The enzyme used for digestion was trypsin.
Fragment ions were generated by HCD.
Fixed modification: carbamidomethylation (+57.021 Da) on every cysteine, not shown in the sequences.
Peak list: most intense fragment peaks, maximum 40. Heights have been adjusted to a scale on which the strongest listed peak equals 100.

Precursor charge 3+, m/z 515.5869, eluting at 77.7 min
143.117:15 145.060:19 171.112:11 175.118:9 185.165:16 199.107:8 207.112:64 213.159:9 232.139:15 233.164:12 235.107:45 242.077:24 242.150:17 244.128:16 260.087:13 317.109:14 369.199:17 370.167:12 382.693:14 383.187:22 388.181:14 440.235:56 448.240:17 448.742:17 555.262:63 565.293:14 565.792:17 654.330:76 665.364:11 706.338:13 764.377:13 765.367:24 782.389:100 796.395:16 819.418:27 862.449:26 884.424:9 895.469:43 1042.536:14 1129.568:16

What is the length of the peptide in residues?
It has 15 residues.

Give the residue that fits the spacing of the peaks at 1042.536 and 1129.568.
The gap is 87.032, which matches serine (S), residue mass 87.032.

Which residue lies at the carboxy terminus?
R, arginine.

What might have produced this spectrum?
1) GSDGVSFIQVDAHGR (prob. 99%)

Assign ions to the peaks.
175.118	y1
232.139	y2
369.199	y3
440.235	y4
555.262	y5
654.330	y6
782.389	y7
895.469	y8
448.240	y8^2
1042.536	y9
1129.568	y10
565.293	y10^2
145.060	b2
260.087	b3
317.109	b4
764.377	y7-H2O
765.367	y7-NH3
382.693	y7-H2O^2
383.187	y7-NH3^2
242.077	b3-H2O
207.112	internal SF-CO
235.107	internal SF
242.150	internal IQ
244.128	internal GVS
448.742	y8^2+i
565.792	y10^2+i

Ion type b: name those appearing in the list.
b2, b3 and b4.

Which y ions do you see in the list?
y1, y2, y3, y4, y5, y6, y7, y8, y9 and y10.

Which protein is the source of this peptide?
Penicillin-binding protein 2 (B9G79_06960, A0A1Z3N782, Bdellovibrio bacteriovorus), residues 219 to 233.